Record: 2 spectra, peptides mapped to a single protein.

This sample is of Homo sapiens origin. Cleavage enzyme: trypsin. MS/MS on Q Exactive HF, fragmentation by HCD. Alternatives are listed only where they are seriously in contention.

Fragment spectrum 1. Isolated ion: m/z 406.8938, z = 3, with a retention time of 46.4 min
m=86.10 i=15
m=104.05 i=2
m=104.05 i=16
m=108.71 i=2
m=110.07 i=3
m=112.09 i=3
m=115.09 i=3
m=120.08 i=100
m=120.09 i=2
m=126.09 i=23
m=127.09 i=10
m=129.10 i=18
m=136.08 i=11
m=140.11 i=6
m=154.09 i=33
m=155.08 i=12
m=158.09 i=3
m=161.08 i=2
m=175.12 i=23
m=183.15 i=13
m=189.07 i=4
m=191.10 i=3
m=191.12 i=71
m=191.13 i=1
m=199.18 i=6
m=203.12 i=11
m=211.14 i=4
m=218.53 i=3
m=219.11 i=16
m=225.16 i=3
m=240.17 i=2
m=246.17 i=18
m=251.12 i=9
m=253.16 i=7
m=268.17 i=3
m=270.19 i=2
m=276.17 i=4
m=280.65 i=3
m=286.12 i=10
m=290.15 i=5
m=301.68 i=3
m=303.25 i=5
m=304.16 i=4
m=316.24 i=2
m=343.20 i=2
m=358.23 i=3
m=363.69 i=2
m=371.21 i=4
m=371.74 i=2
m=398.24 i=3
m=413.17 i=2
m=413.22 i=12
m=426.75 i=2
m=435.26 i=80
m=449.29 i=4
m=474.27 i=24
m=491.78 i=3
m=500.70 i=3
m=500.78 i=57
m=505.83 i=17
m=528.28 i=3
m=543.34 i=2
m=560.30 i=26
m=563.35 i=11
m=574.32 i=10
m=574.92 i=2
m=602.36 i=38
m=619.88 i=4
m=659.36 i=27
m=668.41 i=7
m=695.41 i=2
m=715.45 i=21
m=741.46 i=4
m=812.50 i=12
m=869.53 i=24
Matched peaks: 175.12: y1+, 290.15: y2+, 474.27: y3+, 602.36: y4+, 301.68: y4++, 715.45: y5+, 358.23: y5++, 812.50: y6+, 869.53: y7+, 435.26: y7++, 500.78: y8++, 574.32: y9++, 219.11: b2+, 158.09: y1-NH3+, 398.24: y6-NH3++, 426.75: y7-NH3++, 491.78: y8-H2O++, 191.12: a2+, 127.09: internal GP-CO, 155.08: internal GP, 161.08: internal MG-CO, 183.15: internal PL-CO, 189.07: internal MG, 211.14: internal PL, 268.17: internal GPL, 286.12: internal MGP, 86.10: imm L/I, 104.05: imm M, 112.09: imm R-NH3, 120.08: imm F
Best candidate: AFMGPLKK(prop)DR
Assignment confidence: high
Lower-ranked matches: none in contention

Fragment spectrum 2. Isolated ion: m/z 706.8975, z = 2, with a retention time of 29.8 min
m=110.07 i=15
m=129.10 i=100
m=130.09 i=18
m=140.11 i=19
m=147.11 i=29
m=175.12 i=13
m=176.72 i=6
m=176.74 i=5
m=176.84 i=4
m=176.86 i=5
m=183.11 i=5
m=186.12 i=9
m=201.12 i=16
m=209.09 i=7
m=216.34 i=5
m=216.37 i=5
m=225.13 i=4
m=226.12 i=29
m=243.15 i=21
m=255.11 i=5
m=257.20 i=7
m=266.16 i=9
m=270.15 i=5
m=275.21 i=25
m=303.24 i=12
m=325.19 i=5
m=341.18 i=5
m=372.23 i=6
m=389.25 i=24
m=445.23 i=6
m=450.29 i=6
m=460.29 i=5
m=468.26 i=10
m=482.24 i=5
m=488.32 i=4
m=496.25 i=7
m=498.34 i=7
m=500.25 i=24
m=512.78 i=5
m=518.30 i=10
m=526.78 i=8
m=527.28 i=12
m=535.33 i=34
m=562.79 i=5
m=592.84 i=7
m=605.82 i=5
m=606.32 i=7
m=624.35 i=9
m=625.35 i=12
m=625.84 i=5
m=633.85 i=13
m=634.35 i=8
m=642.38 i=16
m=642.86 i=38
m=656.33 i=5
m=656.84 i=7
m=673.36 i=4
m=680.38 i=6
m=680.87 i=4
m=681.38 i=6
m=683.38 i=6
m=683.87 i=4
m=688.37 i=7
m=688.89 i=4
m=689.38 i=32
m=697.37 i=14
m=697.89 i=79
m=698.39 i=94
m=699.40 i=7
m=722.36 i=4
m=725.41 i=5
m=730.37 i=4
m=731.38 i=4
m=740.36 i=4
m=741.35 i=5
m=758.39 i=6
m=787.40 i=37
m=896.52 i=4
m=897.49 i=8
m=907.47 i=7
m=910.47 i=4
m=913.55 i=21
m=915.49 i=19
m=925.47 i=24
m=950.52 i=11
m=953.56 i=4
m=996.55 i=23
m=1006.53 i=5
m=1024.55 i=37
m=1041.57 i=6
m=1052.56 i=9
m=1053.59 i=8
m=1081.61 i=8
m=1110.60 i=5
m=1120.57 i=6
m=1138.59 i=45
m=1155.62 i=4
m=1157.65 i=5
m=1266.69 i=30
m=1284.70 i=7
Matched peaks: 147.11: y1+, 275.21: y2+, 389.25: y3+, 488.32: y4+, 913.55: y8+, 535.33: y9++, 592.84: y10++, 642.38: y11++, 500.25: b4+, 741.35: b7+, 925.47: b8+, 1024.55: b9+, 512.78: b9++, 1138.59: b10+, 1266.69: b11+, 633.85: b11++, 129.10: y1-H2O+, 130.09: y1-NH3+, 257.20: y2-H2O+, 372.23: y3-NH3+, 896.52: y8-NH3+, 482.24: b4-H2O+, 907.47: b8-H2O+, 1006.53: b9-H2O+, 1120.57: b10-H2O+, 201.12: a2+, 996.55: a9+, 697.89: p-H2O++, 698.39: p-NH3++, 243.15: internal NK, 468.26: internal VDRP
Best candidate: EVDRPGSK(prop)VNKK
Assignment confidence: high
Lower-ranked matches: none in contention

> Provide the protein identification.
Large ribosomal subunit protein uL3 (RPL3, P39023).

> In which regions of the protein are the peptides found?
EVDRPGSKVNKK (59-70), AFMGPLKKDR (387-396).

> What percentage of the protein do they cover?
5% coverage, from 22 of 403 residues.